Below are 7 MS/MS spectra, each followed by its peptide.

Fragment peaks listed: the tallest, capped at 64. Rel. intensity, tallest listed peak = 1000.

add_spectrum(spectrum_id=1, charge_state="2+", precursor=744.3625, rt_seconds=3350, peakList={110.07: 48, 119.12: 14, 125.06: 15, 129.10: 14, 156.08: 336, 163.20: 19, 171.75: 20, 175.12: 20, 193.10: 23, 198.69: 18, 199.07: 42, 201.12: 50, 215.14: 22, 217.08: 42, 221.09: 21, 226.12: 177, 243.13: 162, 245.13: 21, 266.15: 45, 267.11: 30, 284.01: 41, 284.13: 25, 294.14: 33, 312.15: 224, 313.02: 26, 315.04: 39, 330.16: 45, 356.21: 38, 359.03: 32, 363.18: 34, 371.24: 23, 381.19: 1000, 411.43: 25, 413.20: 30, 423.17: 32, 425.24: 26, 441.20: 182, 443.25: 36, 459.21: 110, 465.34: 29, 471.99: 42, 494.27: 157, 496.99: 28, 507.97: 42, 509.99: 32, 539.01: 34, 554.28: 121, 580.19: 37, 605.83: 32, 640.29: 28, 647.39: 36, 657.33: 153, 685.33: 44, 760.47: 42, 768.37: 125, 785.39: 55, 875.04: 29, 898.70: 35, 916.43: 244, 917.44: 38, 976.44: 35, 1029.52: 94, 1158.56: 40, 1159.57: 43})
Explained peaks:
156.08	y1+ +H
284.13	y2+ +Q
381.19	y3+ +P
494.27	y4+ +L
657.33	y5+ +Y
785.39	y6+ +Q
916.43	y7+ +M
1029.52	y8+ +L
1158.56	y9+ +E
217.08	b2+ +ES
330.16	b3+ +L
459.21	b4+ +E
267.11	y2-NH3+
363.18	y3-H2O+
768.37	y6-NH3+
199.07	b2-H2O+
312.15	b3-H2O+
441.20	b4-H2O+
554.28	b5-H2O+
976.44	b8-H2O+
201.12	internal SL
215.14	internal LE-CO
226.12	internal PQ
243.13	internal LE
245.13	internal LM
356.21	internal LEL
423.17	internal MQY
443.25	internal SLEL
110.07	Imm-H
Rank 1: ESLELMQYLPQH
How sure: secure
Lower-ranked matches: none close
Formula: C66H102N16O21S
Precursor error: -1.5 ppm
Taxon: Homo sapiens
Order not shown by the fragments: E1-S2

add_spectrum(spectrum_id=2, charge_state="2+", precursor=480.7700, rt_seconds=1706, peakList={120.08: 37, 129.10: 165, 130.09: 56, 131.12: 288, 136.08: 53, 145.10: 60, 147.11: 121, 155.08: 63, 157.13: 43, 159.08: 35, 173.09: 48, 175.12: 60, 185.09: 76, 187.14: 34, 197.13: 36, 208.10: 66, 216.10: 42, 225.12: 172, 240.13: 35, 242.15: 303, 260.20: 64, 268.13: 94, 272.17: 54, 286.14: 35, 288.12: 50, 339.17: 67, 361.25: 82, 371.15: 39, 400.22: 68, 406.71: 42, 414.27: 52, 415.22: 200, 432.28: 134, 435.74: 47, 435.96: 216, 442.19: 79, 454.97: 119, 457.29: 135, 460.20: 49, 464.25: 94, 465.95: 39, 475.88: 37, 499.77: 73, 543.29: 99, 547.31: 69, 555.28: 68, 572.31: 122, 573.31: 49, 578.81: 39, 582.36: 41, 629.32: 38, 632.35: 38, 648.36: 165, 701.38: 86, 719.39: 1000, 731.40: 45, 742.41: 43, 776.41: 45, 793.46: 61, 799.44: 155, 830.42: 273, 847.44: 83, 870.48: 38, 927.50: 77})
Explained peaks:
147.11	y1+ +K
260.20	y2+ +L
361.25	y3+ +T
432.28	y4+ +A
547.31	y5+ +D
648.36	y6+ +T
719.39	y7+ +A
847.44	y8+ +Q
242.15	b2+ +LQ
129.10	y1-H2O+
130.09	y1-NH3+
414.27	y4-H2O+
701.38	y7-H2O+
830.42	y8-NH3+
415.22	y8-H2O++
225.12	b2-NH3+
145.10	internal AT-CO
155.08	internal AT-H2O
173.09	internal AT
288.12	internal ATD
Rank 1: LQATDATLK
How sure: secure
Lower-ranked matches: none close
Formula: C41H73N11O15
Precursor error: -3.4 ppm
Taxon: Homo sapiens
Order not shown by the fragments: none

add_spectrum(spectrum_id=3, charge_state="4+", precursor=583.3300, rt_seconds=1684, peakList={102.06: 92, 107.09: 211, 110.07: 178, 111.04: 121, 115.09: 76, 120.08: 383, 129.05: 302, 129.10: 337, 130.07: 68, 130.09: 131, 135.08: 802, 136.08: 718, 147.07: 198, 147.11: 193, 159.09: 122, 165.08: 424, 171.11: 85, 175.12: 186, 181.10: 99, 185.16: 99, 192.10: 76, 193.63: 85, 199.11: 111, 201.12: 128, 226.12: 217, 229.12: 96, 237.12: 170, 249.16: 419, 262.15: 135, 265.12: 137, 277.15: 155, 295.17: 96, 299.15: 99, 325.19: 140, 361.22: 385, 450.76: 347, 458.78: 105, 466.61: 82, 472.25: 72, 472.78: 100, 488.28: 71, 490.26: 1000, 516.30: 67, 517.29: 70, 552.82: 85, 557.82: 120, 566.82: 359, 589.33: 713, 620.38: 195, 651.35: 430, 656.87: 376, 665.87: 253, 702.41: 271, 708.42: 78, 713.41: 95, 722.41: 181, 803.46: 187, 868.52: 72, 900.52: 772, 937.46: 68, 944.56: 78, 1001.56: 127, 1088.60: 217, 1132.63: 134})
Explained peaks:
175.12	y1+ +R
262.15	y2+ +S
361.22	y3+ +V
490.26	y4+ +E
589.33	y5+ +V
295.17	y5++
702.41	y6+ +L
803.46	y7+ +T
900.52	y8+ +P
450.76	y8++
1001.56	y9+ +T
1088.60	y10+ +S
472.25	y4-H2O+
237.12	y4-NH3++
656.87	b11-NH3++
115.09	a1+
171.11	internal TP-CO
181.10	internal TP-H2O
199.11	internal TP
201.12	internal VE-CO
226.12	internal PQ
229.12	internal VE
265.12	internal YT
325.19	internal VPQ
102.06	Imm-E
136.08	Imm-Y
Rank 1: [Carbamyl]-VRYTKKVPQVSTPTLVEVSR
How sure: probable
Lower-ranked matches: none close
Formula: C103H176N30O31
Precursor error: -9.0 ppm
Taxon: Homo sapiens
Order not shown by the fragments: V1-V10

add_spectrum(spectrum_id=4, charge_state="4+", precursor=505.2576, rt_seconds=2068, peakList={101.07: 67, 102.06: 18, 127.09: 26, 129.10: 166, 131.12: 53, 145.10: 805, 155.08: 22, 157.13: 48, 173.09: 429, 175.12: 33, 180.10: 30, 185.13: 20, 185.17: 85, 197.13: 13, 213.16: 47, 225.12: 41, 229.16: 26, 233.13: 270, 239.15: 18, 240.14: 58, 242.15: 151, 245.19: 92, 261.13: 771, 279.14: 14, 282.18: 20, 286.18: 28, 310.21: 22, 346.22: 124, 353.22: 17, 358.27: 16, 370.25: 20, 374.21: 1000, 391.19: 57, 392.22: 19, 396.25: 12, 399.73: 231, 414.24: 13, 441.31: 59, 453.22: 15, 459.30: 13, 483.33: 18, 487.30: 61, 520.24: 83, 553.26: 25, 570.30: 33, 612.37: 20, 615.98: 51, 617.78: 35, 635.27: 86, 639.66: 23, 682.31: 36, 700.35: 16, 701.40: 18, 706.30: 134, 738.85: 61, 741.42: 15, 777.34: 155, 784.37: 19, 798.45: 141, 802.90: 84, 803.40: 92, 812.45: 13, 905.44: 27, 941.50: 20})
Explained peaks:
175.12	y1+ +R
391.19	y3+ +SE
520.24	y4+ +E
635.27	y5+ +D
706.30	y6+ +A
777.34	y7+ +A
905.44	y8+ +K
453.22	y8++
553.26	y10++ +AE
617.78	y11++ +E
682.31	y12++ +E
738.85	y13++ +L
802.90	y14++ +K
615.98	y16+++ +LQ
639.66	y17+++ +A
173.09	b2+ +TA
286.18	b3+ +L
414.24	b4+ +Q
155.08	b2-H2O+
145.10	a2+
370.25	internal LQK
483.33	internal LQKL
101.07	Imm-Q
102.06	Imm-E
803.40	y14++ M+1
Rank 1: TALQKLEEAEKAADESER
How sure: secure
Lower-ranked matches: none close
Formula: C83H140N24O34
Precursor error: +2.4 ppm
Order not shown by the fragments: A9-E10, S16-E17

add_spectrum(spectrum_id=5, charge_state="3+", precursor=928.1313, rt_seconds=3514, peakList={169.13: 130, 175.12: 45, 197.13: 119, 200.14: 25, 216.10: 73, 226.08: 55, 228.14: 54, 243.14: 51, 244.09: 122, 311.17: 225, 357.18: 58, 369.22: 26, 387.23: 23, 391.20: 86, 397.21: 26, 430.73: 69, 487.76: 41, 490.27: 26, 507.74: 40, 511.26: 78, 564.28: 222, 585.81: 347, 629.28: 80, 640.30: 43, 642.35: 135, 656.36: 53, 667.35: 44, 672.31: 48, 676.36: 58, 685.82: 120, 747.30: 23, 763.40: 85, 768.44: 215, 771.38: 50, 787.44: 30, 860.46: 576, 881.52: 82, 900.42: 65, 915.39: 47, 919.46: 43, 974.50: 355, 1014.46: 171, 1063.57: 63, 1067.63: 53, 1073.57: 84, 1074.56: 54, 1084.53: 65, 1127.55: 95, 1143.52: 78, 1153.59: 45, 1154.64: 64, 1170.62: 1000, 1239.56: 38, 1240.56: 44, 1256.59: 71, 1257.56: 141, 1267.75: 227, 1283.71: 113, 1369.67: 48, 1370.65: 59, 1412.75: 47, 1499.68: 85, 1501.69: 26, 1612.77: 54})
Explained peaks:
175.12	y1+ +R
391.20	y3+ +SE
490.27	y4+ +V
676.36	y6+ +SV
763.40	y7+ +S
860.46	y8+ +P
430.73	y8++
974.50	y9+ +N
487.76	y9++
1073.57	y10+ +V
1170.62	y11+ +P
585.81	y11++
1283.71	y12+ +L
642.35	y12++
1412.75	y13+ +E
244.09	b2+ +NE
511.26	b5+ +PGI
640.30	b6+ +E
915.39	b8+ +M[Oxidation]Q
1014.46	b9+ +V
1143.52	b10+ +E
1257.56	b11+ +N
1370.65	b12+ +L
1499.68	b13+ +E
1612.77	b14+ +L
1153.59	y11-NH3+
226.08	b2-H2O+
1239.56	b11-H2O+
216.10	a2+
169.13	internal PV-CO
197.13	internal PV
200.14	internal QV-CO
228.14	internal QV
243.14	internal IE
311.17	internal PVN
357.18	internal QVE
397.21	internal EPGI
672.31	internal PGIEM[Oxidation]Q
1240.56	b11-H2O+ M+1
Rank 1: NEPGIEM[Oxidation]QVENLELPVNPSSVVSER
How sure: secure
Lower-ranked matches: none close
Formula: C117H192N32O44S
Precursor error: +8.3 ppm
Taxon: Homo sapiens
Order not shown by the fragments: N1-E2, P3-I5, M7-Q8, S20-V21, S23-E24

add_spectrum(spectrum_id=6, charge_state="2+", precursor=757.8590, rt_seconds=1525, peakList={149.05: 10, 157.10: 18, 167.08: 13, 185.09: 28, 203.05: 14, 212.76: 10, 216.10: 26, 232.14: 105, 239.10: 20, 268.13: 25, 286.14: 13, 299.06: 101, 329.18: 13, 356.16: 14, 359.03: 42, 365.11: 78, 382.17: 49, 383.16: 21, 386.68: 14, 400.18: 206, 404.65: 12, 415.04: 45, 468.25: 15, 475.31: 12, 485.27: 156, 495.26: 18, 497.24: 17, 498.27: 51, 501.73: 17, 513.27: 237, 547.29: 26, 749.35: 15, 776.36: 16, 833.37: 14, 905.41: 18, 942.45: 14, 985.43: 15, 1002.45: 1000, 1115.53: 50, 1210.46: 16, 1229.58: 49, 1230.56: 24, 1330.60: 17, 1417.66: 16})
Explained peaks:
232.14	y2+ +GR
547.29	y5+ +TVD
776.36	y7+ +ND
905.41	y8+ +E
1002.45	y9+ +P
501.73	y9++
1229.58	y11+ +NI
1417.66	y13+ +ST
185.09	b2+ +PS
286.14	b3+ +T
400.18	b4+ +N
513.27	b5+ +I
985.43	y9-NH3+
167.08	b2-H2O+
268.13	b3-H2O+
382.17	b4-H2O+
383.16	b4-NH3+
495.26	b5-H2O+
157.10	a2+
485.27	a5+
749.35	prec-NH3++
216.10	internal TN
329.18	internal TNI
Rank 1: PSTNIPENDTVDGR
How sure: secure
Lower-ranked matches: none close
Formula: C61H99N19O26
Precursor error: +1.7 ppm
Taxon: Homo sapiens
Order not shown by the fragments: N8-D9, T10-D12, G13-R14

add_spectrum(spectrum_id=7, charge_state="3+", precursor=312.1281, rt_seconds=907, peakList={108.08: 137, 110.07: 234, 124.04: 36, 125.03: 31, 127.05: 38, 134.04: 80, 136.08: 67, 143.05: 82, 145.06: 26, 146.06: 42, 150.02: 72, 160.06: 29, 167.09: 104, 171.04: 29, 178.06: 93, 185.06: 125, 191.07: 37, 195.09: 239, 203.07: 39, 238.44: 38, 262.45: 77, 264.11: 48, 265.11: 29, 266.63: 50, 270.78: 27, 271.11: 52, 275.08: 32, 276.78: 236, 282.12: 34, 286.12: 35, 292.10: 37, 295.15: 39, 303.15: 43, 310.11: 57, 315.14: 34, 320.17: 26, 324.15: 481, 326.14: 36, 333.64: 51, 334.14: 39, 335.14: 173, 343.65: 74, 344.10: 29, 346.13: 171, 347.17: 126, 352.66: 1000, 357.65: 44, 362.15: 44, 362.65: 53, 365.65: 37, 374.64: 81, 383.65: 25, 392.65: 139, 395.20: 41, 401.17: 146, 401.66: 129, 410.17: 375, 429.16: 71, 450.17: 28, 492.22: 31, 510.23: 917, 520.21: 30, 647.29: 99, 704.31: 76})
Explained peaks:
134.04	y1+ +D
191.07	y2+ +G
347.17	y3+ +R
510.23	y4+ +Y
647.29	y5+ +H
324.15	y5++
704.31	y6+ +G
352.66	y6++
410.17	y7++ +D
401.17	b7++
492.22	y4-H2O+
315.14	y5-H2O++
343.65	y6-H2O++
392.65	b7-NH3++
203.07	a2+
167.09	internal GH-CO
195.09	internal GH
310.11	internal DGH
320.17	internal YR
110.07	Imm-H
136.08	Imm-Y
Rank 1: N[Deamidated]DGHYRGD
How sure: secure
Lower-ranked matches: none close
Formula: C37H51N13O16
Precursor error: +5.1 ppm
Taxon: Homo sapiens
Order not shown by the fragments: none

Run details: The biological material was derived from Homo sapiens. MS2 fragmentation method: HCD.